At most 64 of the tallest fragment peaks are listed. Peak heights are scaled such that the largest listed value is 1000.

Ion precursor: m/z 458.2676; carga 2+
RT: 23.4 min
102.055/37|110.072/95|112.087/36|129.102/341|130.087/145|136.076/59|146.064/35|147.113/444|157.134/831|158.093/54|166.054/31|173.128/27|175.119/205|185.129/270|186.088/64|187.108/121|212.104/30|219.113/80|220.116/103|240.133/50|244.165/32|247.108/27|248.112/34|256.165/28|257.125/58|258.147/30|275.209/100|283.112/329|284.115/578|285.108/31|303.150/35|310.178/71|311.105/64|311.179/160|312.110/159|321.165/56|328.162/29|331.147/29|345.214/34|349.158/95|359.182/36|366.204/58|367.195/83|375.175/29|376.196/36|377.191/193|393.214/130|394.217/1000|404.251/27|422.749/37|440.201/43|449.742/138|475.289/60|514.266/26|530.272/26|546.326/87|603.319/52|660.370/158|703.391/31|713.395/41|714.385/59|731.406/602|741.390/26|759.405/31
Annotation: 157.13: a2, 731.41: y7, 147.11: y1, 129.10: y1-18, 185.13: b2, 660.37: y6, 130.09: y1-17, 275.21: y2, 546.33: y5, 475.29: y4, 714.39: y7-17, 366.20: y7(2+), 257.13: int. ANA, 713.40: y7-18, 102.06: imm E, 422.75: y8(2+), 328.16: int. ANAA, 256.17: b3, 404.25: y3
Best hit: AIANAAEKK [99%]
Intensity explained: 42% | Bond coverage: 8 of 8 | Specificity: one end was not made by the enzyme | Stretches of unproven order: none

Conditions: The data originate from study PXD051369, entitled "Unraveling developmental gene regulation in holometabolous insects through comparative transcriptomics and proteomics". Sample species: Bombyx mori. Recorded for this sample: material: whole animal; time: pupa, day 3 post-pupation; stage: pupa. The enzyme used for digestion was trypsin. Spectra were recorded on Orbitrap Exploris 480 using HCD fragmentation.